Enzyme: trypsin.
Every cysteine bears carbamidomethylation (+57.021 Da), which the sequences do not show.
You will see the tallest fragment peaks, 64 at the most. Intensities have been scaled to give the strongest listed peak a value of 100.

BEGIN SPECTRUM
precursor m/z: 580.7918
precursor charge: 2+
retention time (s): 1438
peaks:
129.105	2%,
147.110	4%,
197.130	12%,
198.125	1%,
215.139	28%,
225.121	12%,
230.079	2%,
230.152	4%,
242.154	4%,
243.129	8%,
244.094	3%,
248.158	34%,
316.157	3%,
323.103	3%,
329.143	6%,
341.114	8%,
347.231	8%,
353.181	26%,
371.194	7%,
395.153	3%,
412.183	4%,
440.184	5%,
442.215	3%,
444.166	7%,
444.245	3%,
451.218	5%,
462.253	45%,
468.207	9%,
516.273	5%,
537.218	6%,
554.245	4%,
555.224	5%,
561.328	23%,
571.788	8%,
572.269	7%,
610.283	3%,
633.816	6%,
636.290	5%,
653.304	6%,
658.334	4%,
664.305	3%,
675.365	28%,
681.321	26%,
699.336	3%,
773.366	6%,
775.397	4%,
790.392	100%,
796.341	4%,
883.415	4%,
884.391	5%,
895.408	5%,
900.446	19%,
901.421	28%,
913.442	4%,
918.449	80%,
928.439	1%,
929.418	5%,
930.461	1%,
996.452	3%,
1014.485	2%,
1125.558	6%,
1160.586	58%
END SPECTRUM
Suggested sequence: ELQDNVDVTK
Posterior probability: 0.99
Formula: C48H81N13O20; Calculated monoisotopic mass: 1159.5721 Da; Neutral mass: 1159.569 Da; Stretches of unproven order: none
Peaks accounted for: 147.110: y_1, 248.158: y_2, 347.231: y_3, 462.253: y_4, 561.328: y_5, 675.365: y_6, 790.392: y_7, 918.449: y_8, 516.273: y_9 2+, 371.194: b_3, 699.336: b_6, 913.442: b_8, 1014.485: b_9, 230.152: y_2-H2O, 444.245: y_4-H2O, 658.334: y_6-NH3, 773.366: y_7-NH3, 900.446: y_8-H2O, 901.421: y_8-NH3, 451.218: y_8-NH3 2+, 225.121: b_2-H2O, 353.181: b_3-H2O, 468.207: b_4-H2O, 681.321: b_6-H2O, 796.341: b_7-H2O, 895.408: b_8-H2O, 996.452: b_9-H2O, 215.139: a_2, 571.788: precursor-H2O 2+, 572.269: precursor-NH3 2+, 1160.586: precursor, 230.079: int. DN, 244.094: int. QD